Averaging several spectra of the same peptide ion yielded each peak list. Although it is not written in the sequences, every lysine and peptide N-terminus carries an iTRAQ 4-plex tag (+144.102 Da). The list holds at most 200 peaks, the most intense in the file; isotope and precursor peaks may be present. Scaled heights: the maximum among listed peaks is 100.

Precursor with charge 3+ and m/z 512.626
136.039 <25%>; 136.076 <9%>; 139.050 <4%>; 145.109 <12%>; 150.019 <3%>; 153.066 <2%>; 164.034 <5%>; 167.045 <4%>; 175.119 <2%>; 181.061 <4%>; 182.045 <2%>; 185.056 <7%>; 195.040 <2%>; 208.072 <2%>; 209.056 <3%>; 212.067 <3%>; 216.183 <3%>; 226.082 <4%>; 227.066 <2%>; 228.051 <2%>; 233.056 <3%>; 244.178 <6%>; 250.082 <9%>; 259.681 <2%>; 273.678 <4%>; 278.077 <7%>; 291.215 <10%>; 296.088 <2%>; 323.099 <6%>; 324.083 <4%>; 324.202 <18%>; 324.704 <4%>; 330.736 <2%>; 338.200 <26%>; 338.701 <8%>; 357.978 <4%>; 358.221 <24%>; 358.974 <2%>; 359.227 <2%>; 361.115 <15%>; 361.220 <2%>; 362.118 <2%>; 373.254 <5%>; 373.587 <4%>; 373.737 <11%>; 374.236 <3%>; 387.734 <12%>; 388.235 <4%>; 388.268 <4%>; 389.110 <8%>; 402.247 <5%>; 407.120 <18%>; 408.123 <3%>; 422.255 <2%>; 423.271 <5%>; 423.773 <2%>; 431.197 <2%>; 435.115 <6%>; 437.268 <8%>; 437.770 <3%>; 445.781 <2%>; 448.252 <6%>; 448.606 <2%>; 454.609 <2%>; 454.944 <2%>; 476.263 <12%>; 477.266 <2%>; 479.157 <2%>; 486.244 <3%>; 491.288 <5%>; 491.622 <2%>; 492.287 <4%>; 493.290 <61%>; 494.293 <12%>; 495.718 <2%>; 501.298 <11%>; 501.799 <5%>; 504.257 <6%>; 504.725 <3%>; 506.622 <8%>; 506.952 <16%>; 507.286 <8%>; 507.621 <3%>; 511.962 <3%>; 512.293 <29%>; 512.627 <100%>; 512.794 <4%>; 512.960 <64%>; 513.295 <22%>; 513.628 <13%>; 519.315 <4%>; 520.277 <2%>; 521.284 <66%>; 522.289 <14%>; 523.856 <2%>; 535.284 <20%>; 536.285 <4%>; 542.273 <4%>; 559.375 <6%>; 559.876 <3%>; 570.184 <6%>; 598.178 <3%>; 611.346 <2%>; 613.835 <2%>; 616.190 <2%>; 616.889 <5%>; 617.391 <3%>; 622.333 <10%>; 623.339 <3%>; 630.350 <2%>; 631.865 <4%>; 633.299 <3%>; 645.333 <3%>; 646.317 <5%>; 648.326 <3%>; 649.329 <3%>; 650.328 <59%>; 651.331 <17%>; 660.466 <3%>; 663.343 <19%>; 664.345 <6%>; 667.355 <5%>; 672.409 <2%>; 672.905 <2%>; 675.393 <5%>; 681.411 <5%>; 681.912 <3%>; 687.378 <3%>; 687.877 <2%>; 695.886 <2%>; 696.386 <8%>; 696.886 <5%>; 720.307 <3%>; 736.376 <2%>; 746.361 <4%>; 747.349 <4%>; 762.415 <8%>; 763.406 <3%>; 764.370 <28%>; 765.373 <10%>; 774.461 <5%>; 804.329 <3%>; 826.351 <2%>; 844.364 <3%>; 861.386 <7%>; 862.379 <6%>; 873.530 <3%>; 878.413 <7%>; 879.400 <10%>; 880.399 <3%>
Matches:
1. EKEVVQSSSVR, 99%
Molecular formula: C59[13C]6H114N18[15N]2O22 | Share of listed intensity explained: 34% | Cleavages seen: 8 of 10
Annotated peaks: 145.11: tag ion | 175.12: y1 | 273.68: b2++ | 338.20: b3++ | 338.70: b3++ isotope | 361.22: y3 | 387.73: b4++ | 388.24: b4++ isotope | 437.27: b5++ | 437.77: b5++ isotope | 448.25: y4 | 501.30: b6++ | 501.80: b6++ isotope | 506.62: p-H2O+++ | 506.95: p-NH3+++ | 507.29: p-NH3+++ isotope | 507.62: p-NH3+++ 2nd isotope | 512.63: p+++ | 512.96: p+++ isotope | 513.30: p+++ 2nd isotope | 513.63: p+++ 3rd isotope | 535.28: y5 | 536.29: y5 isotope | 645.33: y6-H2O | 646.32: y6-NH3 | 663.34: y6 | 664.35: y6 isotope | 675.39: b3 | 762.42: y7 | 763.41: y7 isotope | 774.46: b4 | 873.53: b5

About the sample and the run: Source organism: Plasmodium falciparum. Ions fragmented via HCD.